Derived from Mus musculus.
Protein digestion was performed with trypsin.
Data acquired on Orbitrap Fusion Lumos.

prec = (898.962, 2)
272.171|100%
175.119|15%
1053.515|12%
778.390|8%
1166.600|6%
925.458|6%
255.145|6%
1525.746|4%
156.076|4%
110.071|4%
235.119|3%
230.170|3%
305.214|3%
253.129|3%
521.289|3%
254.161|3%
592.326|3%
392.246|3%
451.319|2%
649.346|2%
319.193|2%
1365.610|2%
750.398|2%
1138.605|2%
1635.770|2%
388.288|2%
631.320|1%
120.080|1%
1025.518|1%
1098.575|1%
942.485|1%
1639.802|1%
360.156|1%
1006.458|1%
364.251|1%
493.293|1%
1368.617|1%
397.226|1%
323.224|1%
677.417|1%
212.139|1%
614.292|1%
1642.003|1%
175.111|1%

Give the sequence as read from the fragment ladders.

At charge 2+, a precursor m/z of 898.962 gives a neutral mass of 1795.909 Da.

y fragments, read from the C-terminus, starting with one water and one proton (19.018):
y1 175.119: +156.101 = R
y2 272.171: +97.052 = P
y(n) 631.320: +359.149 = a gap of unknown composition
Delta mass, final y ion to intact peptide (MH+): 1165.60 = a gap of unknown composition

From the N-terminus, the b series, with one proton (1.007) as its origin:
b1 392.246: +391.239 = S with the terminal +304.21
b2 521.289: +129.043 = E
b3 592.326: +71.037 = A
b4 649.346: +57.020 = G
b5 778.390: +129.044 = E
b6 925.458: +147.068 = F
b7 1053.515: +128.057 = Q
b8 1166.600: +113.085 = L/I
b(n) 1525.746: +359.146 = a gap of unknown composition
Spacing between the final b ion and MH+ minus water: 253.16 = a gap that may be P + R (this step gives no order)

Reading, N- to C-terminus: [TMTpro]-SEAGEFQL[359.146 Da]PR (unresolved stretches are given as masses). Each L may be isoleucine.

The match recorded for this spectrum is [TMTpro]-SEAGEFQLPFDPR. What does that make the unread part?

PFD weighs 359.148, for the gap of 359.146.
Total: 1795.907 Da calculated, 1795.909 Da from the precursor.

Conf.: 99%
Peak annotations: 175.119: y1, 272.171: y2, 631.320: y5, 392.246: b1, 521.289: b2, 592.326: b3, 649.346: b4, 778.390: b5, 925.458: b6, 1053.515: b7, 1166.600: b8, 1525.746: b11, 254.161: y2-H2O, 255.145: y2-NH3, 614.292: y5-NH3, 364.251: a1, 493.293: a2, 750.398: a5, 1025.518: a7, 1138.605: a8, 360.156: internal PFD, 120.080: immonium F, 305.214: tag ion